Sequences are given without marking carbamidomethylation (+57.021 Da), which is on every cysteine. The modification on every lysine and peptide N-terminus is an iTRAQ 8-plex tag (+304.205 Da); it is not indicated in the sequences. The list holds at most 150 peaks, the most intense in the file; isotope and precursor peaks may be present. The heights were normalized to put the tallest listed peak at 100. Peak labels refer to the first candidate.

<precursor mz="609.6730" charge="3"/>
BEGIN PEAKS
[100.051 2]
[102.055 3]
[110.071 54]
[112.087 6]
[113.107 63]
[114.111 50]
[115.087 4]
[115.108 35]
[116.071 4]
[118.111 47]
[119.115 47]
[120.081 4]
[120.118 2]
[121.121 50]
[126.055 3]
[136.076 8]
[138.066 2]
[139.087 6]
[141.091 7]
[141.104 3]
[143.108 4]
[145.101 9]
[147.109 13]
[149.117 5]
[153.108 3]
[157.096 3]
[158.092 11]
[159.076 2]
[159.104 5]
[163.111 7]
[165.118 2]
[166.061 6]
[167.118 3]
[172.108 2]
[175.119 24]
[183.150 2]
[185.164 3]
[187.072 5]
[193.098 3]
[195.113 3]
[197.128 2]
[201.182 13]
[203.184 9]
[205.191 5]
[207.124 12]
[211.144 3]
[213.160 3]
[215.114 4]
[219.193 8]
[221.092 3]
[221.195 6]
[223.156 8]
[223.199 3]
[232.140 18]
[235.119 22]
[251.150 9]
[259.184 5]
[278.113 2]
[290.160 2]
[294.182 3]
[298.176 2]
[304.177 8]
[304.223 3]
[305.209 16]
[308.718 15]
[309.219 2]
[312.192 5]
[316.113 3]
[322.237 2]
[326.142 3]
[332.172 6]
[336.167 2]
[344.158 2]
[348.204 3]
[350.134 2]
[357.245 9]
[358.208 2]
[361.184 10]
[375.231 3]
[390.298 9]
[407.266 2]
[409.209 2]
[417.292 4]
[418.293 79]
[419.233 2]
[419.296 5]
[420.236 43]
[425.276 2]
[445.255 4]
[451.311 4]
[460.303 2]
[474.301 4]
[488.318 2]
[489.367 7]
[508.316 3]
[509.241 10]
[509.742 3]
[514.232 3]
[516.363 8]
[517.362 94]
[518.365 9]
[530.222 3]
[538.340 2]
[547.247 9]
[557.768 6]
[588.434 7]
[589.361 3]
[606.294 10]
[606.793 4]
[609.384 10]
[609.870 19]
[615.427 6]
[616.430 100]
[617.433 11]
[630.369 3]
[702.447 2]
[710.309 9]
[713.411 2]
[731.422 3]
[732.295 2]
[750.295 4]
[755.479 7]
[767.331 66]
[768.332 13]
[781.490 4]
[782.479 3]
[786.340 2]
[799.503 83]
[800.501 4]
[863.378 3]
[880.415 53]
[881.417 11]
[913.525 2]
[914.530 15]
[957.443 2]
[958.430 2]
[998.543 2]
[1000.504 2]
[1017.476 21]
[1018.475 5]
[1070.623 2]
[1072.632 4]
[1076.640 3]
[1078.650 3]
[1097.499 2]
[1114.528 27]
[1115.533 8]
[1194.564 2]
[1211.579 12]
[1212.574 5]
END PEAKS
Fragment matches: 175.12 = y1 +R, 232.14 = y2 +G, 361.18 = y3 +E, 547.25 = y5 +GE, 710.31 = y6 +Y, 767.33 = y7 +G, 880.42 = y8 +L, 1017.48 = y9 +H, 509.24 = y9^2, 1114.53 = y10 +P, 557.77 = y10^2, 1211.58 = y11 +P, 606.29 = y11^2, 418.29 = b1 +I, 517.36 = b2 +V, 616.43 = b3 +V, 474.30 = b6^2 +PPH, 158.09 = y1-17, 215.11 = y2-17, 344.16 = y3-17, 530.22 = y5-17, 1097.50 = y10-17, 390.30 = a1, 489.37 = a2, 588.43 = a3, 159.08 = internal-GE-28, 167.12 = internal-PP-28, 187.07 = internal-GE, 193.10 = internal-GY-28, 195.11 = internal-PP, 197.13 = internal-VP, 207.12 = internal-PH-28, 221.09 = internal-GY, 223.16 = internal-HL-28, 235.12 = internal-PH, 251.15 = internal-HL, 278.11 = internal-GYG, 294.18 = internal-VPP, 316.11 = internal-GEE, 332.17 = internal-PPH, 348.20 = internal-PHL, 350.13 = internal-YGE, 445.26 = internal-PPHL, 102.06 = imm E, 110.07 = imm H, 112.09 = imm R-17, 136.08 = imm Y, 113.11 = reporter, 114.11 = reporter, 115.11 = reporter, 118.11 = reporter, 119.12 = reporter, 120.12 = reporter, 121.12 = reporter, 419.30 = b1 isotope, 509.74 = y9^2 isotope, 518.37 = b2 isotope, 606.79 = y11^2 isotope, 617.43 = b3 isotope, 768.33 = y7 isotope, 881.42 = y8 isotope, 1018.48 = y9 isotope, 1115.53 = y10 isotope, 1212.57 = y11 isotope
Best hit: IVVPPHLGYGEEGR [secure]
Mods: only the fixed ones
Elemental formula: C76[13C]7H131N22[15N]O23
Cleavages seen: 12 of 13
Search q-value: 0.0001
Observed mass: 1825.997 Da
Residues the ladder does not order: G10-E11
Likely also present: DPLTITVR (2+, m/z 609.87): 488.32 = y4, 702.45 = y6, 731.42 = b4, 799.50 = y7

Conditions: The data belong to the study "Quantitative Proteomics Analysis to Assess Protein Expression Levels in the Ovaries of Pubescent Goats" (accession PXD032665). Sample from Capra hircus. Protease: trypsin. Run on Q Exactive HF.